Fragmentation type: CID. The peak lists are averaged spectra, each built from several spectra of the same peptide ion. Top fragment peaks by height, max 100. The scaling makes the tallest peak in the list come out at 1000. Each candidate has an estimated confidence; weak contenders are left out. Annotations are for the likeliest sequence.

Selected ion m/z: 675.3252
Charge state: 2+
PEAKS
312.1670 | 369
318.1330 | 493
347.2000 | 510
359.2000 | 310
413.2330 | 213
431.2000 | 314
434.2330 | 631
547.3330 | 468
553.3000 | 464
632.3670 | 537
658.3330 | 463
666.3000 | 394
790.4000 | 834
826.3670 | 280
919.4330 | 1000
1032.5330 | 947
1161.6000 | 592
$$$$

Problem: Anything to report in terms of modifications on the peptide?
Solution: Nope.

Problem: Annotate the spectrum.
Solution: y8 = 919.4330; y9 = 1032.5330; y7 = 790.4000; y4 = 434.2330; y10 = 1161.6000; y3 = 347.2000; b3 = 318.1330; y5 = 547.3330; y6-17 = 658.3330; prec-18^2 = 666.3000; b4 = 431.2000

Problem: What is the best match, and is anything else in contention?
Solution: TSELEDQLSAEK, very high, 99%